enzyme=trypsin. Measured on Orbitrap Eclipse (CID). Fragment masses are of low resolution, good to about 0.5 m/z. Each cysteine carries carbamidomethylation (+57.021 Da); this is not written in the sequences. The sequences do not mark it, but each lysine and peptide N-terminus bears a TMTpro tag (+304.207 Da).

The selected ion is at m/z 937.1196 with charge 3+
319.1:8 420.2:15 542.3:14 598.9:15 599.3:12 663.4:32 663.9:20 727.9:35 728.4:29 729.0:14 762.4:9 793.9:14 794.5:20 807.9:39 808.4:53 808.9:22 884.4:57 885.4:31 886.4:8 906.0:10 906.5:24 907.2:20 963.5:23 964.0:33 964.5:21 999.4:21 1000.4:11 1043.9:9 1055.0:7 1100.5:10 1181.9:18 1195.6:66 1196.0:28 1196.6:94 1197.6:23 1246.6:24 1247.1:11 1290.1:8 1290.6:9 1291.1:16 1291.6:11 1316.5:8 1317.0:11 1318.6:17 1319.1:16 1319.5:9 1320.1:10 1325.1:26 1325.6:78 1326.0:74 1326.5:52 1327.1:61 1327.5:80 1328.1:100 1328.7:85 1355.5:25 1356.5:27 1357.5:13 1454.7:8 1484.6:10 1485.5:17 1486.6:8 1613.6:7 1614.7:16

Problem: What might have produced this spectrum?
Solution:
1. DKACIEECPVDCIYEGSR | 0.99

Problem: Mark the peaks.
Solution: 319.1 -> y3, 420.2 -> b1, 542.3 -> b4²⁺, 663.4 -> b6²⁺, 727.9 -> b7²⁺, 808.4 -> b8²⁺, 884.4 -> y7, 885.4 -> y7+i, 906.0 -> b10²⁺, 964.0 -> b11²⁺, 999.4 -> y8, 1000.4 -> y8+i, 1043.9 -> b12²⁺, 1100.5 -> b13²⁺, 1181.9 -> b14²⁺, 1196.0 -> y17²⁺, 1196.6 -> b5, 1197.6 -> b5+i, 1246.6 -> b15²⁺, 1318.6 -> b17²⁺, 1325.6 -> b6, 1355.5 -> y11, 1454.7 -> b7, 1484.6 -> y12, 1613.6 -> y13, 1614.7 -> b8

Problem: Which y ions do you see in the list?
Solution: y3, y7, y8, y11, y12, y13 and y17.